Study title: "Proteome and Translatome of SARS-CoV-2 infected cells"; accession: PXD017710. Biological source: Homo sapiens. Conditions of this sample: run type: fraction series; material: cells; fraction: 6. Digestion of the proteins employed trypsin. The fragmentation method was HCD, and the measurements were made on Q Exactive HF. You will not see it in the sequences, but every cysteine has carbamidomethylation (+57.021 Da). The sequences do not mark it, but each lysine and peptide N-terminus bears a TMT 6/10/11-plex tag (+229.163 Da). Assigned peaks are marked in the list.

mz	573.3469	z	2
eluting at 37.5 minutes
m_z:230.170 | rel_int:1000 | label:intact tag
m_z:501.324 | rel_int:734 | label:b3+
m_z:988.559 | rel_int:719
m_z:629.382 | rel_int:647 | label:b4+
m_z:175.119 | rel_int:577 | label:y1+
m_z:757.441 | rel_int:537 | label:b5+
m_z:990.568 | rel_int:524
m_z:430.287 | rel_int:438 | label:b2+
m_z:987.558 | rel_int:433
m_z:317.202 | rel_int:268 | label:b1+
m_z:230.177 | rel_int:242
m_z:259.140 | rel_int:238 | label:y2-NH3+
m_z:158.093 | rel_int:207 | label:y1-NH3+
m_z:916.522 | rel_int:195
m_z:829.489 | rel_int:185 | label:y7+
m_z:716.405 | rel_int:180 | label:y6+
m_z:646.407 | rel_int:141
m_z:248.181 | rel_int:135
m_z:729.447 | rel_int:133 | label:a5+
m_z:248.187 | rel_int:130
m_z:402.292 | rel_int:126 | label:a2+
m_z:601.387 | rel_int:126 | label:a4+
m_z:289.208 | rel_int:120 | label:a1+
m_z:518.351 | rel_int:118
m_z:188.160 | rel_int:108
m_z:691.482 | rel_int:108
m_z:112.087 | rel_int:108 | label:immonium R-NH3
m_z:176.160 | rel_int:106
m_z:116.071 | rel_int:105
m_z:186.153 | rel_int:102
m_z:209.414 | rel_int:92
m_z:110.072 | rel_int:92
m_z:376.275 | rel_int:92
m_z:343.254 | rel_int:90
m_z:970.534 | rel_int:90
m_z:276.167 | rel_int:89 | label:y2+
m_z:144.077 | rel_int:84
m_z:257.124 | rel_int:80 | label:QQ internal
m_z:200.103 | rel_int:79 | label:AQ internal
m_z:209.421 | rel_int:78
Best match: SLAQQLTR, 99%
Intensity explained: 61%
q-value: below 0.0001
From protein: Laminin subunit gamma-2 (LAMC2, Q13753)
Location: 825-832
Protein's organism: Homo sapiens
Neutral mass: 1144.679 Da